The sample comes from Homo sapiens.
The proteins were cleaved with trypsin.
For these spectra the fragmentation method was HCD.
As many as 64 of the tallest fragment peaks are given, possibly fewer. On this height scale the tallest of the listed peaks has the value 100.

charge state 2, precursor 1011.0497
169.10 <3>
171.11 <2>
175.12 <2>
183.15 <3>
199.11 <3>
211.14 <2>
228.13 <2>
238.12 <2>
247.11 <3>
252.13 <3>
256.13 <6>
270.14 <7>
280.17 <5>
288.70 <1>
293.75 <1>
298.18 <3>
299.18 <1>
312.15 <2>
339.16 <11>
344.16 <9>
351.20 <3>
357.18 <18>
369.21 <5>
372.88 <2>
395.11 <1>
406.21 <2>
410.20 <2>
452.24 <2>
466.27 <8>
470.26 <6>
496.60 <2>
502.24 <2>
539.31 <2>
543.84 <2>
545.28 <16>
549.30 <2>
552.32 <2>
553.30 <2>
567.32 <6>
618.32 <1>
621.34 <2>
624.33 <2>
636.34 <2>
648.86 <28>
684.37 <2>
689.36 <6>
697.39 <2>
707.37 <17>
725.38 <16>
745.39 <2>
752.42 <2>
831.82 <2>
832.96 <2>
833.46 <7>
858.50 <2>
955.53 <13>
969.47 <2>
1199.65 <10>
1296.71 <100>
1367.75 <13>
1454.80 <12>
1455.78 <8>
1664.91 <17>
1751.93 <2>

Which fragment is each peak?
{"175.12": "y1 +R", "545.28": "y4 +PSW", "745.39": "y6 +SL", "955.53": "y8 +PL", "1199.65": "y10 +PF", "1296.71": "y11 +P", "648.86": "y11^2", "1367.75": "y12 +A", "684.37": "y12^2", "1664.91": "y15 +PLS", "832.96": "y15^2", "1751.93": "y16 +S", "199.11": "b2 +TP", "270.14": "b3 +A", "357.18": "b4 +S", "567.32": "b6 +PL", "725.38": "b8 +SA", "252.13": "b3-H2O", "339.16": "b4-H2O", "549.30": "b6-H2O", "636.34": "b7-H2O", "707.37": "b8-H2O", "171.11": "a2", "697.39": "a8", "169.10": "int. PA", "183.15": "int. PL-CO", "211.14": "int. PL", "238.12": "int. PAS-H2O", "256.13": "int. PAS", "280.17": "int. SPL-H2O", "298.18": "int. SPL", "369.21": "int. ASPL", "466.27": "int. PASPL", "552.32": "int. PPFPL"}

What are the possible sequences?
#1 TPASPLSAPPFPLSLPSWR	99%